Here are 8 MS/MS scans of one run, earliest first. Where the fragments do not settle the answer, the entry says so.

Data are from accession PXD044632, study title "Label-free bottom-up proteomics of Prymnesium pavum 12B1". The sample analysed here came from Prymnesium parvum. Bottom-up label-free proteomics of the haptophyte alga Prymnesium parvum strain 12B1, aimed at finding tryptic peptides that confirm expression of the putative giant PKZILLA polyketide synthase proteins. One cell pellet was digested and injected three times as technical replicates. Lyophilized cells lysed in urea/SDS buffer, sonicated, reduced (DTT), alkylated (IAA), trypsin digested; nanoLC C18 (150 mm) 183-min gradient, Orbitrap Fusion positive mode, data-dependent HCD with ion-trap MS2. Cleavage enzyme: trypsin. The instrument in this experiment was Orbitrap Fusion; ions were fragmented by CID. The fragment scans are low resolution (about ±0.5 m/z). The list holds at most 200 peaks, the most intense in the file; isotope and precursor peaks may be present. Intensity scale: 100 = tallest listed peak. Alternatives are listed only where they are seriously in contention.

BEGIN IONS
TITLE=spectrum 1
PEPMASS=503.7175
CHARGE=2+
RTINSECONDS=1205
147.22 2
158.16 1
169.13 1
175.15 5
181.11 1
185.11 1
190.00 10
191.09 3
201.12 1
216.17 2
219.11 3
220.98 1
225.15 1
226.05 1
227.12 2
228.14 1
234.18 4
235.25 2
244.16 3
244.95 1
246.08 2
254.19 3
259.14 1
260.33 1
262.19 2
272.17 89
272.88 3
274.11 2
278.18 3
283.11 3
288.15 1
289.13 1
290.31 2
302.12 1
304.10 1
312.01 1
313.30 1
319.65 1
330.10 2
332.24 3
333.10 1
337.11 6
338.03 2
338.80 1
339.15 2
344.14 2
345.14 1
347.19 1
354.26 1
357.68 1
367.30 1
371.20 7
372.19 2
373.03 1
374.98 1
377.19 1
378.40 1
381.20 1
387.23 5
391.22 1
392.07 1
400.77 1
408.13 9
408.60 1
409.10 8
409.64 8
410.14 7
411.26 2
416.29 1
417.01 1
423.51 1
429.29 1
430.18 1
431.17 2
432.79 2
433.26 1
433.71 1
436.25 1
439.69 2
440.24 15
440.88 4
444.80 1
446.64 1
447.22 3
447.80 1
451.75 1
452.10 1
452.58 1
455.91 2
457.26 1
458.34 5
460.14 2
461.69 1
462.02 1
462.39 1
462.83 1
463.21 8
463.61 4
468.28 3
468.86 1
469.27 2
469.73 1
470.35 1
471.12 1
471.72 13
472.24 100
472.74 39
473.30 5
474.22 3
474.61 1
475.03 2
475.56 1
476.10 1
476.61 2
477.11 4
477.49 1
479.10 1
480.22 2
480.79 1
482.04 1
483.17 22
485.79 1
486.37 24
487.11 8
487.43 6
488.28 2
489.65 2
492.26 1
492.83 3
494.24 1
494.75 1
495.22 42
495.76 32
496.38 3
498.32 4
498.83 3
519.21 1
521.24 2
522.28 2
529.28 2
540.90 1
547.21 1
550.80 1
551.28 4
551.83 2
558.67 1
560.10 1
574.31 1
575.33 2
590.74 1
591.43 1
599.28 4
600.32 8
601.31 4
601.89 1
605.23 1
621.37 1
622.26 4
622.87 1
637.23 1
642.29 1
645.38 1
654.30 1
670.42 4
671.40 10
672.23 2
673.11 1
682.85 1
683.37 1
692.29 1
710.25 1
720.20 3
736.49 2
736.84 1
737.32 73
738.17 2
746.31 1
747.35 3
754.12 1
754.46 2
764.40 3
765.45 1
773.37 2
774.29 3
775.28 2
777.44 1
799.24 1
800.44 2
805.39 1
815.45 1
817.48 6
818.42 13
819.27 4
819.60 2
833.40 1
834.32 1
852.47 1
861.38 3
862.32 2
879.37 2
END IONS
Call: (ac)-M(ox)M(ox)ALDHSK
ID confidence: highly likely, 90%
Annotation:
147.22  y1
234.18  y2
371.20  y3
486.37  y4
599.28  y5
670.42  y6
817.48  y7
409.64  y7++
190.00  b1
337.11  b2
408.13  b3
521.24  b4
216.17  y2-H2O
468.28  y4-H2O
372.19  y3 isotope

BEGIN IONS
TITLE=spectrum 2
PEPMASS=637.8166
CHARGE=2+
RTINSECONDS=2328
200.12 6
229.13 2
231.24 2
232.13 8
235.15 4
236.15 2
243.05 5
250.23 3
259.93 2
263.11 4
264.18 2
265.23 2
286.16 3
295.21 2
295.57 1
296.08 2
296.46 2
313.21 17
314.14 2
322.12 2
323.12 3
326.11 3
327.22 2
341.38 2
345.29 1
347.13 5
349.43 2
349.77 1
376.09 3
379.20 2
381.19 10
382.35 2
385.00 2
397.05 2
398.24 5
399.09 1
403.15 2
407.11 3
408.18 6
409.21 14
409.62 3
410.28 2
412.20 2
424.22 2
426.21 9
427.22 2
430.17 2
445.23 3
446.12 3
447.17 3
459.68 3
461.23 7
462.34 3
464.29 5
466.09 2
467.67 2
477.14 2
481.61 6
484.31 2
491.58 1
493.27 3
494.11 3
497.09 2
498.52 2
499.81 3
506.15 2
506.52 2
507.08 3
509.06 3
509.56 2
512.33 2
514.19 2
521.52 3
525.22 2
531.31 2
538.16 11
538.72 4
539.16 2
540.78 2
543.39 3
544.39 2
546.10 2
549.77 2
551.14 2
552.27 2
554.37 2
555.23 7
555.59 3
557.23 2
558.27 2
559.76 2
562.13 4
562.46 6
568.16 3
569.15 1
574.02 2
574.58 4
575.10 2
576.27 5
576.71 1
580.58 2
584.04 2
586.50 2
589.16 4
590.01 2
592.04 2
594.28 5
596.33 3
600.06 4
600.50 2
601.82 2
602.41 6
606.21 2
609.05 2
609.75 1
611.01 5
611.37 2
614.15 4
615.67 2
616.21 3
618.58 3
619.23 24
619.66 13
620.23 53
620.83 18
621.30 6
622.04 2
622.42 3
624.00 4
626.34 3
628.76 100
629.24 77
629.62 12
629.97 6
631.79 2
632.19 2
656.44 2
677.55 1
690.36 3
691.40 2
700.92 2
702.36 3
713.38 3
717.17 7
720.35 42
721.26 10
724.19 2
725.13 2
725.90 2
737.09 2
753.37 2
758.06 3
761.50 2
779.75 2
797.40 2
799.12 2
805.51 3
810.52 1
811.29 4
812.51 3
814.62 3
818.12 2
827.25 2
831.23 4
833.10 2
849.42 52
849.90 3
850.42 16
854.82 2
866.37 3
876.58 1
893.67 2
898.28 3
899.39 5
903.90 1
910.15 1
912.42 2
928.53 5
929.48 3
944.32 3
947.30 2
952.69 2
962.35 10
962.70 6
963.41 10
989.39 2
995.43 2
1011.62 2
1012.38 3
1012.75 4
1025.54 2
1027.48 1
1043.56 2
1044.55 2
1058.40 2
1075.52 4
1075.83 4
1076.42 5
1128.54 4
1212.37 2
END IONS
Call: QALIETGTNDGR
ID confidence: almost certain, 99%
Annotation:
232.13  y2
347.13  y3
461.23  y4
619.23  y6
720.35  y7
849.42  y8
962.35  y9
1075.52  y10
200.12  b2
313.21  b3
426.21  b4
656.44  b6
713.38  b7
928.53  b9
702.36  y7-H2O
1128.54  y11-H2O
408.18  b4-H2O
409.21  b4-NH3
538.16  b5-NH3 or y10++
628.76  p-H2O++
427.22  b4 isotope
462.34  y4 isotope
721.26  y7 isotope
929.48  b9 isotope

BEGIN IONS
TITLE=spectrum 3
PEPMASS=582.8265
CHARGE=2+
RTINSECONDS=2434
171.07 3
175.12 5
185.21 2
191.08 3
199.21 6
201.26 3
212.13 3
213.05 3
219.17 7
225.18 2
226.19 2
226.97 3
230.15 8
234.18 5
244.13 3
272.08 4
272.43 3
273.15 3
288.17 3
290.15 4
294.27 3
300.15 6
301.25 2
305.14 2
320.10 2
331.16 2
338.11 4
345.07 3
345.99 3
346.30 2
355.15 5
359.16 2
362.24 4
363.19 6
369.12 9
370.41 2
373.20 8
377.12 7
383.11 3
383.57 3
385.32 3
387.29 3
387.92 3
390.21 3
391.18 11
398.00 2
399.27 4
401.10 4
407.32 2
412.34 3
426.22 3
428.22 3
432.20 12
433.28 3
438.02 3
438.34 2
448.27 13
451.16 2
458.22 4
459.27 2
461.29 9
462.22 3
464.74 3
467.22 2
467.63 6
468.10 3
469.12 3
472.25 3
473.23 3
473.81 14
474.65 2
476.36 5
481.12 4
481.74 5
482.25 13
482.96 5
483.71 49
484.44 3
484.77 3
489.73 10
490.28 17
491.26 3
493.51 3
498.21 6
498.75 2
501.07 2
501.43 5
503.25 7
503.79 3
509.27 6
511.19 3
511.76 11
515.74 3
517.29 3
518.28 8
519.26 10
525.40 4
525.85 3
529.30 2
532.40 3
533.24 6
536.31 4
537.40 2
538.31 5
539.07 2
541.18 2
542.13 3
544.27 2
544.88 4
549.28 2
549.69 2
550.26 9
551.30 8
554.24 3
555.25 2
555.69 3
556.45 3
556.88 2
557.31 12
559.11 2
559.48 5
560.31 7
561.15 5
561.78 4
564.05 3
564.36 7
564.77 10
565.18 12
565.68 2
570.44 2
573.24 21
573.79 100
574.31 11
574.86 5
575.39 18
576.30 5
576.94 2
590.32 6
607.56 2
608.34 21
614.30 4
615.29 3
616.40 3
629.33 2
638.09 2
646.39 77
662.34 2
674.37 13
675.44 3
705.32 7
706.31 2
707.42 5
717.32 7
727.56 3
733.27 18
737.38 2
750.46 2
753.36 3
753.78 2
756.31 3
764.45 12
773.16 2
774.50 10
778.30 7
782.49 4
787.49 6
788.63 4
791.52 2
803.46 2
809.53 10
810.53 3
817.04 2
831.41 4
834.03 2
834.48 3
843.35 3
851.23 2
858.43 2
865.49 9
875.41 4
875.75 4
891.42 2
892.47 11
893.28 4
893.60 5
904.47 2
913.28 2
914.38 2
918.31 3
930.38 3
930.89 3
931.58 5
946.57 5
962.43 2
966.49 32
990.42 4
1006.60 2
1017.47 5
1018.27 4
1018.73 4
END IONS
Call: FAATKPFVQR
ID confidence: almost certain, 99%
Annotation:
175.12  y1
549.28  y4
646.39  y5
774.50  y6
946.57  y8
473.81  y8++
219.17  b2
290.15  b3
391.18  b4
519.26  b5
616.40  b6
573.79  p-H2O++

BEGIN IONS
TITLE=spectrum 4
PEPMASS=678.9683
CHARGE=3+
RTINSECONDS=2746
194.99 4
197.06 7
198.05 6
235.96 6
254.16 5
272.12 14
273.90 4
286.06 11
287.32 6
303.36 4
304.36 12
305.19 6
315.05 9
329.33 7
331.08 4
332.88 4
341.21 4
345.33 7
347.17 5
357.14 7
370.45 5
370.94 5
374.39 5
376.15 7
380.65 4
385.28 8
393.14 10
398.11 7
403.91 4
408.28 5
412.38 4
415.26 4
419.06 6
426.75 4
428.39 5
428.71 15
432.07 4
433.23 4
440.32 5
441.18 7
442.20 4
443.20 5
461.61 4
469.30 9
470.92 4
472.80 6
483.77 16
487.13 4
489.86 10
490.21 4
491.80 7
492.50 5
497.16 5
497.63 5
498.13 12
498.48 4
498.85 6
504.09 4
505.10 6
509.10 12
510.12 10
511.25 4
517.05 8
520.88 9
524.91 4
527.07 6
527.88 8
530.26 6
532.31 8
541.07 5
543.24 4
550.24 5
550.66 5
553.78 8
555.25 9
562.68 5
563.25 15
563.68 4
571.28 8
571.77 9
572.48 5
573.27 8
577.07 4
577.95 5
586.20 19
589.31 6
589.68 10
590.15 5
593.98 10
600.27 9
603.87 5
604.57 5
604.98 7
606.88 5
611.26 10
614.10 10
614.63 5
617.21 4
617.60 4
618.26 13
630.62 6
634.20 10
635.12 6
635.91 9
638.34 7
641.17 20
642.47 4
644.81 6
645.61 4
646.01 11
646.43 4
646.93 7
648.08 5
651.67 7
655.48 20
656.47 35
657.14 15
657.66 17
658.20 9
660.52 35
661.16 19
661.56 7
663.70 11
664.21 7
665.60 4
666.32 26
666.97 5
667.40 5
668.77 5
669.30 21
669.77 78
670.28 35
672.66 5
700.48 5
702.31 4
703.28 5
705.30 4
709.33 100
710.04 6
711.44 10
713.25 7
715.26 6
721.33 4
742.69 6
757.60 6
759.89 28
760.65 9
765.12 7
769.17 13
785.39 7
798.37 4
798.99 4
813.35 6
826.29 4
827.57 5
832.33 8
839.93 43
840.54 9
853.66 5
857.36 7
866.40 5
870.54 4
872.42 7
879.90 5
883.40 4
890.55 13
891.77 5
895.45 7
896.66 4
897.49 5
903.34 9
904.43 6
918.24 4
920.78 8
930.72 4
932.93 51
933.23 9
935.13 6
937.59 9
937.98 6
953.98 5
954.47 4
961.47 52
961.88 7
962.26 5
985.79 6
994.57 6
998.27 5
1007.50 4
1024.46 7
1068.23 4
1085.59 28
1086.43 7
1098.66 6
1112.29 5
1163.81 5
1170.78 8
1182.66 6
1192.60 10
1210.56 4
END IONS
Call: IGGEC(cam)TPGELSETDREER
ID confidence: almost certain, 99%
Annotation:
304.36  y2
589.31  y4
660.52  y11++
709.33  y12++
759.89  y13++
839.93  y14++
932.93  y16++
961.47  y17++
357.14  b4
517.05  b5
618.26  b6
666.32  b13++
571.28  y4-H2O
600.27  b6-H2O

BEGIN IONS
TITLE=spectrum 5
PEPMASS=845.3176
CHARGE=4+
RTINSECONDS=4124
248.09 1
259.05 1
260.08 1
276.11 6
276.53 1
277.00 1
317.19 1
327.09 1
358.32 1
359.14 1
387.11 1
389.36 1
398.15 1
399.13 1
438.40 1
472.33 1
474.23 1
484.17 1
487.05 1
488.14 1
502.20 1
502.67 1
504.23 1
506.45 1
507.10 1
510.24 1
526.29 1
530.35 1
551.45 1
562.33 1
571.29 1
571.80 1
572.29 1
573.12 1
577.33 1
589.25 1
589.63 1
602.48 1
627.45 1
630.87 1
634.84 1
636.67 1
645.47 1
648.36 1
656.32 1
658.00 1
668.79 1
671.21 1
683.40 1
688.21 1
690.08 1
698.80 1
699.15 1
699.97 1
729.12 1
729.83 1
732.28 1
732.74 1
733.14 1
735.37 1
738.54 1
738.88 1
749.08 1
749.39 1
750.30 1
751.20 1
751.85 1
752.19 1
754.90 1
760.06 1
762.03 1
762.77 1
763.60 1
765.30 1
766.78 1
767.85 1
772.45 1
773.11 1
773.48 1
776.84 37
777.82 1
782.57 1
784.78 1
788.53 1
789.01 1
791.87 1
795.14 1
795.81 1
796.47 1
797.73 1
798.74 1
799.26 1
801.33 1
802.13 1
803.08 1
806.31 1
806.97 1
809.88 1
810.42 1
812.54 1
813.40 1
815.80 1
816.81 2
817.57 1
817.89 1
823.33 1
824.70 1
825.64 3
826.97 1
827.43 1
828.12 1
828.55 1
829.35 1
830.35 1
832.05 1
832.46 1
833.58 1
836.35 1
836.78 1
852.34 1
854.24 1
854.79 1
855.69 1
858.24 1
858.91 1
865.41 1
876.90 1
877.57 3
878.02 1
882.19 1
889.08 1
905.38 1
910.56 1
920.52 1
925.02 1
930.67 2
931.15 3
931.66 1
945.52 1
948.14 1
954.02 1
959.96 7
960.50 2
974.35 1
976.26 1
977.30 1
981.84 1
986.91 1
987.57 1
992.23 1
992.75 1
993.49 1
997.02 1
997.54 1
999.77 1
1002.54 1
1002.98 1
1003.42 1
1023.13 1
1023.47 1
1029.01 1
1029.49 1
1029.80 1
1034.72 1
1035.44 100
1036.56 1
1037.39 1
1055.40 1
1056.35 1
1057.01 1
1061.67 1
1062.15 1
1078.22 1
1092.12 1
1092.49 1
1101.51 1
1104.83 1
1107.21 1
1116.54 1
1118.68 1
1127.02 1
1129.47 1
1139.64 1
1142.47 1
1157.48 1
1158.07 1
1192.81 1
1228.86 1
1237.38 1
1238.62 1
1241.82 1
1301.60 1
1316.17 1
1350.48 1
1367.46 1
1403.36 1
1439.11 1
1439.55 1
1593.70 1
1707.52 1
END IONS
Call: DC(cam)PESC(cam)GVC(cam)TTGC(cam)MDHDENC(cam)KGWAFQEK
ID confidence: highly likely, 90%
Annotation:
877.57  y22+++
931.15  y23+++
959.96  y24+++
1035.44  y26+++ or b26+++

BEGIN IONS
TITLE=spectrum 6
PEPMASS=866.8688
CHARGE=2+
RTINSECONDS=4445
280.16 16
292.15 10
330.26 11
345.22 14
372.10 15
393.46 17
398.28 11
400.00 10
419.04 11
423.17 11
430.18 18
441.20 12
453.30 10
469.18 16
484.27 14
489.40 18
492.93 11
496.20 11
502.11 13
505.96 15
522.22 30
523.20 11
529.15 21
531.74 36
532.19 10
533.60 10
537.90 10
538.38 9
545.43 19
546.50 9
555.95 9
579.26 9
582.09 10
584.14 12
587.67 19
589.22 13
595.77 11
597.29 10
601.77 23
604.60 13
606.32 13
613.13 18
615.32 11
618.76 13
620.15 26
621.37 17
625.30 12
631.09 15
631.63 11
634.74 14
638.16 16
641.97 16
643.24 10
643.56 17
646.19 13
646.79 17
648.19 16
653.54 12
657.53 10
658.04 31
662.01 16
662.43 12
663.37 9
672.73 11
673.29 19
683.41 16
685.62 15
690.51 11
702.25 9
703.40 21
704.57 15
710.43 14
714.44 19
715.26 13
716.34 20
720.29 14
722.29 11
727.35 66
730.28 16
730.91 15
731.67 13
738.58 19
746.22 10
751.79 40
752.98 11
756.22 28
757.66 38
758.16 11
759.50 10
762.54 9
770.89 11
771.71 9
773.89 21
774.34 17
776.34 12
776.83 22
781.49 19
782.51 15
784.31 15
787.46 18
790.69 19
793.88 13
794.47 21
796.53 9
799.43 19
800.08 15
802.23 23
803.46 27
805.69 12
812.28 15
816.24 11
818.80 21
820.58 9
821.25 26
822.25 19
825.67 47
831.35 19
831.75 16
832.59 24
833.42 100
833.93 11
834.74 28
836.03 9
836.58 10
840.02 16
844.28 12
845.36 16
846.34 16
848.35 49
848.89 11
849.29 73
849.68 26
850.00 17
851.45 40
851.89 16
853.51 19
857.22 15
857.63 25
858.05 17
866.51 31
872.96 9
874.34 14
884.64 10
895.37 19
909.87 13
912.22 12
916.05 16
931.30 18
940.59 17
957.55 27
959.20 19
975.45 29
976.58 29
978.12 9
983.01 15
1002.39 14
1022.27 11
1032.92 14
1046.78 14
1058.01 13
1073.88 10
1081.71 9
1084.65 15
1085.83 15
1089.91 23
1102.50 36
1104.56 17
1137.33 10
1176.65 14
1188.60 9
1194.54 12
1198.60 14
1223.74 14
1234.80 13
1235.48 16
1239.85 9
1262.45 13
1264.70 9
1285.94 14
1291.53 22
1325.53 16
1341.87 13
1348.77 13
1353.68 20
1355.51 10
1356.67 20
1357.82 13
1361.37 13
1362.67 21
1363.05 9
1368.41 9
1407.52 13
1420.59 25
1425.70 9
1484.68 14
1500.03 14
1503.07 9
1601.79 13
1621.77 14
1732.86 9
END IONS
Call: GEDDDVDGQEQWLAR
ID confidence: highly likely, 90%
Annotation:
545.43  y4
673.29  y5
1102.50  y9
532.19  b5
631.09  b6
746.22  b7
931.30  b9
613.13  b6-H2O
858.05  p-H2O++
546.50  y4 isotope

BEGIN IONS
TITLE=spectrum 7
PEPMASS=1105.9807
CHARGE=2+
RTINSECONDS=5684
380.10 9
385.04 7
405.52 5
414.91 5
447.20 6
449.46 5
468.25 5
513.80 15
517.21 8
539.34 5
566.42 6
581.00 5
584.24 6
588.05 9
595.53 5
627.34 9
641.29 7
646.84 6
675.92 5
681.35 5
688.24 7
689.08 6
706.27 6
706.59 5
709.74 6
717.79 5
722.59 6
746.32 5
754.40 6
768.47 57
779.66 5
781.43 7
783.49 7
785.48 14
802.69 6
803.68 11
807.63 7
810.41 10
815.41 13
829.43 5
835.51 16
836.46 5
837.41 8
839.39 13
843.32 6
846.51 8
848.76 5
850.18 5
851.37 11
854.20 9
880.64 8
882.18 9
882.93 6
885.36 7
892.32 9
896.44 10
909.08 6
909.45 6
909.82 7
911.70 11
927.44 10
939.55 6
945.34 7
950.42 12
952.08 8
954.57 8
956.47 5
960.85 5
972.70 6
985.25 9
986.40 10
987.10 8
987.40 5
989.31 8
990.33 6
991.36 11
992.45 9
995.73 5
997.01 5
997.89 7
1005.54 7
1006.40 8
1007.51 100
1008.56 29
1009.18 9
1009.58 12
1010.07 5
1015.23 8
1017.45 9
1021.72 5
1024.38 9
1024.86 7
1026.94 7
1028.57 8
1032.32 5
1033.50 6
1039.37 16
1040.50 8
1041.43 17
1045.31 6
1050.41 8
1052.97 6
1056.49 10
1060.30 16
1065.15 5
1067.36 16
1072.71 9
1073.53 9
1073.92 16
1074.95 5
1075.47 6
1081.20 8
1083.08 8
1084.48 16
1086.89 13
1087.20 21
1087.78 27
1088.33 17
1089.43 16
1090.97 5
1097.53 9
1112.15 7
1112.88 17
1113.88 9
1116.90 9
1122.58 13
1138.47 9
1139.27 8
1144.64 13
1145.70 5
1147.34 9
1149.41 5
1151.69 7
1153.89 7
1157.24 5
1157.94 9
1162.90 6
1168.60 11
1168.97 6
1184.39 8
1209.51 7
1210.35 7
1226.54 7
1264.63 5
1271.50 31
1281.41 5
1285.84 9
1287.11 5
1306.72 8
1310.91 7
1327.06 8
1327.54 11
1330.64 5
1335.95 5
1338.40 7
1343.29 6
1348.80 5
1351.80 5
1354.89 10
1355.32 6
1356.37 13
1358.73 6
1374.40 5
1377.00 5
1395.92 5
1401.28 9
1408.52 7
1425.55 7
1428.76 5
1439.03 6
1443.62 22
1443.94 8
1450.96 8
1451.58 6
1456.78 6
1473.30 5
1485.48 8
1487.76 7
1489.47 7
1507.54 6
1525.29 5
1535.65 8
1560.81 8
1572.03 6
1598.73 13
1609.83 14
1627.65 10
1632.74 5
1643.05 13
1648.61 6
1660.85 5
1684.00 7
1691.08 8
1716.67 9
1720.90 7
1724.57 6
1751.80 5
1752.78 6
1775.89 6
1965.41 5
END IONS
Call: GANDGFNDFEASFAPSPPQDK
ID confidence: highly likely, 90%
Annotation:
768.47  y7
839.39  y8
1144.64  y11
1535.65  y14
927.44  y17++
985.25  y18++
1067.36  b10
1138.47  b11
1443.62  b14
1627.65  b16
1632.74  y15-NH3
1050.41  b10-NH3
1425.55  b14-H2O
1145.70  y11 isotope

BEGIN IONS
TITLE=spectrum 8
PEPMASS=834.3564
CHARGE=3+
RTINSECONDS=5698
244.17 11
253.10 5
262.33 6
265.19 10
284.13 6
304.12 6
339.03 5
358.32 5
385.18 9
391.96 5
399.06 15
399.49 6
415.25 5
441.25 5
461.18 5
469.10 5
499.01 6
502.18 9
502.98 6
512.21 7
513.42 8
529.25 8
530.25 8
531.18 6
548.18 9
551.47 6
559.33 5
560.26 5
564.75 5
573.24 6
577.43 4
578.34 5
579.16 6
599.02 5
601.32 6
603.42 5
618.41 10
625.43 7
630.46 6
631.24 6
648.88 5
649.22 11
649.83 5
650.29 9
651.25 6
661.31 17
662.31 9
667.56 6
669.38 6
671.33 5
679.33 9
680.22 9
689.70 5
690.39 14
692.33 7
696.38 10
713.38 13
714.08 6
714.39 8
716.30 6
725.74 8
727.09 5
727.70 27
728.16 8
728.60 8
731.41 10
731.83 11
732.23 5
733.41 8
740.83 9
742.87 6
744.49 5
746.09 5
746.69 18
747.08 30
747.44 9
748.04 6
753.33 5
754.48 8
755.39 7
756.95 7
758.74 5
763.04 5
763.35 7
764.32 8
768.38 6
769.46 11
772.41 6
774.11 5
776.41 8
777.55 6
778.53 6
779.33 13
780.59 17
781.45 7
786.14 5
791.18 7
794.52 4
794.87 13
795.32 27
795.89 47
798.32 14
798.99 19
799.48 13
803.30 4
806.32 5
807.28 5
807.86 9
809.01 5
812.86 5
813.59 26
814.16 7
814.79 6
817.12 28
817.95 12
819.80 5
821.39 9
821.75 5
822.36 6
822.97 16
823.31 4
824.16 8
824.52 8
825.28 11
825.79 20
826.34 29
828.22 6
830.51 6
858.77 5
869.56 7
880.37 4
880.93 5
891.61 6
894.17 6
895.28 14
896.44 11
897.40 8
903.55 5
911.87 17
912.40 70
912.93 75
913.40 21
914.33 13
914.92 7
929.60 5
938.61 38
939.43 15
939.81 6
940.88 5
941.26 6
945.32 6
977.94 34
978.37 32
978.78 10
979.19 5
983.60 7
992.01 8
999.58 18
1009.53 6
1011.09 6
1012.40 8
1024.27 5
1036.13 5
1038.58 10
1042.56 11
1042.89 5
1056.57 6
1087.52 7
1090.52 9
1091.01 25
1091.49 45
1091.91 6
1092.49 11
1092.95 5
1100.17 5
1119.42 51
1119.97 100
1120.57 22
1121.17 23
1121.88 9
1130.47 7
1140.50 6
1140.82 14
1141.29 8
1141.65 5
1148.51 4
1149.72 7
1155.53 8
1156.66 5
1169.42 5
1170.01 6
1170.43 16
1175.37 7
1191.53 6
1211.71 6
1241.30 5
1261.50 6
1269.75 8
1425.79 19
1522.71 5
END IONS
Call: YTGPEMYAPSM(ox)EEMNELIHDK
ID confidence: more likely than not, 80%
Runners-up: YTGPEMYAPSMEEM(ox)NELIHDK - less likely, 10%
Positional isomers that this scan does not fully resolve.
Annotation (top candidate):
399.06  y3
512.21  y4
625.43  y5
754.48  y6
999.58  y8
795.32  y13++
912.40  y15++
1090.52  y18++
1119.42  y19++
265.19  b2
548.18  b5
679.33  b6
938.61  b16++
244.17  y2-H2O
661.31  b6-H2O
746.69  y12++ or y19+++
662.31  b6-H2O isotope